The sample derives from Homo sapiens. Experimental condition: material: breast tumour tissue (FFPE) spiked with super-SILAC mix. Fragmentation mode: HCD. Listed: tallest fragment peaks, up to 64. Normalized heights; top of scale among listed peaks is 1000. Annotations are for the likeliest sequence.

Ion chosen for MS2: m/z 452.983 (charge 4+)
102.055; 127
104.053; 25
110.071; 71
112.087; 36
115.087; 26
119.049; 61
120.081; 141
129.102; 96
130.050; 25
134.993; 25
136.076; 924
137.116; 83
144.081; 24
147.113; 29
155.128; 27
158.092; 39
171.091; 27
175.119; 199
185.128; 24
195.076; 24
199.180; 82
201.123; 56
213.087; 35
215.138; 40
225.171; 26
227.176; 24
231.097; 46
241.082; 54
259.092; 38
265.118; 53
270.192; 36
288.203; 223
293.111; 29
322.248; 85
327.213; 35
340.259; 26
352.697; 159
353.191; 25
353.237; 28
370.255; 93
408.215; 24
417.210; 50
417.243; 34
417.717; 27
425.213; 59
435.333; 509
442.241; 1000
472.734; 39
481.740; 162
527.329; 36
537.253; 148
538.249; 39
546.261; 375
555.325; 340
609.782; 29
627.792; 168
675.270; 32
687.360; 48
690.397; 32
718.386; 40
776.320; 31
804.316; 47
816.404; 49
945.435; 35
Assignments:
| m/z | ion |
|---|---|
| 175.119 | y1 |
| 288.203 | y2 |
| 417.243 | y3 |
| 352.697 | y5++ |
| 481.740 | y7++ |
| 546.261 | y8++ |
| 627.792 | y9++ |
| 270.192 | b2 |
| 327.213 | b3 |
| 442.241 | b4 |
| 555.325 | b5 |
| 718.386 | b6 |
| 158.092 | y1-NH3 |
| 687.360 | y5-NH3 |
| 816.404 | y6-NH3 |
| 408.215 | y6-H2O++ |
| 472.734 | y7-H2O++ |
| 537.253 | y8-H2O++ |
| 425.213 | b4-NH3 |
| 609.782 | b10-H2O++ |
| 527.329 | a5 |
| 690.397 | a6 |
| 231.097 | internal EE-CO |
| 241.082 | internal EE-H2O |
| 259.092 | internal EE |
| 265.118 | internal YE-CO |
| 293.111 | internal YE |
| 102.055 | Imm-E |
| 104.053 | Imm-M |
| 112.087 | Imm-R-NH3 |
| 136.076 | Imm-Y |
Proposed peptides:
  RLGDLYEEEMRELR: secure
Elemental formula: C76H125N23O26S | Monoisotopic mass: 1807.8887 Da | Intensity explained: 70% | Bond coverage: 10 of 13 | Protein: Vimentin (VIM, P08670) | Location: 145-158 | Protein's organism: Homo sapiens | Observed mass: 1807.903 Da